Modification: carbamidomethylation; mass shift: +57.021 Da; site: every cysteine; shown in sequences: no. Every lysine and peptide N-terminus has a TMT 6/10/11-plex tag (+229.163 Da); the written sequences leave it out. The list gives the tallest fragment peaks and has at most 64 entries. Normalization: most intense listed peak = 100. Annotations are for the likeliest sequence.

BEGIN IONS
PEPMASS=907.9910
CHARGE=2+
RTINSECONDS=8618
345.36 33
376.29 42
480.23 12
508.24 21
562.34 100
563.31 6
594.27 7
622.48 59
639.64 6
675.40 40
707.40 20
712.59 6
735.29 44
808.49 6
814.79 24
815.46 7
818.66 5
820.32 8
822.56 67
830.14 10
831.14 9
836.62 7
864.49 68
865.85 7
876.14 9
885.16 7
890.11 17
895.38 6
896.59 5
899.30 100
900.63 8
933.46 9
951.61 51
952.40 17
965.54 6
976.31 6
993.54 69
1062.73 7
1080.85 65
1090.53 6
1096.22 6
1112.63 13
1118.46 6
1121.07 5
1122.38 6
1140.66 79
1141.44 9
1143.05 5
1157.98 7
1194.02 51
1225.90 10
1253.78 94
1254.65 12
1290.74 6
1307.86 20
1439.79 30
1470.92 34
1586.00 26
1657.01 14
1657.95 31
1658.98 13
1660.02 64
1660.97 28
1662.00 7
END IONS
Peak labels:
* 376.29 = y_1 +K
* 562.34 = y_2 +W
* 675.40 = y_3 +I
* 822.56 = y_4 +F
* 951.61 = y_5 +E
* 1080.85 = y_6 +E
* 1194.02 = y_7 +L
* 1307.86 = y_8 +N
* 1470.92 = y_9 +Y
* 345.36 = b_1 +D
* 508.24 = b_2 +Y
* 622.48 = b_3 +N
* 735.29 = b_4 +L
* 864.49 = b_5 +E
* 993.54 = b_6 +E
* 1140.66 = b_7 +F
* 1253.78 = b_8 +I
* 1439.79 = b_9 +W
* 933.46 = y_5-H2O
* 1062.73 = y_6-H2O
* 1290.74 = y_8-NH3
* 480.23 = a_2
* 594.27 = a_3
* 707.40 = a_4
* 836.62 = a_5
* 965.54 = a_6
* 1112.63 = a_7
* 899.30 = precursor-H2O^2
* 563.31 = y_2 M+1
* 1254.65 = b_8 M+1
Suggested sequence: DYNLEEFIWK
P(correct): 99%
Modified residues: only the fixed ones; Mass error: +1.0 ppm; Bonds covered: 9 of 9; Protein match: Dynein heavy chain 8 (PAPYR_5947, A0ABQ8ULL9); Organism: Paratrimastix pyriformis; Observed mass: 1813.967 Da; Stretches of unproven order: none

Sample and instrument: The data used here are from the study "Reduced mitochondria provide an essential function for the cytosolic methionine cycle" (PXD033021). In terms of species, the sample is from Paratrimastix pyriformis. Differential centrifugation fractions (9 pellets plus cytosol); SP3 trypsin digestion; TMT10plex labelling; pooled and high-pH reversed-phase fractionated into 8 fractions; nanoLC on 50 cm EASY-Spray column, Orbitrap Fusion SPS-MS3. Experimental condition: material: cells; tmt channels: differential centrifugation subcellular fractions (LOPIT). The sample was digested using trypsin. The fragmentation method was CID, and the measurements were made on Orbitrap Fusion. Low-resolution MS/MS; allow 0.5 m/z on fragment masses.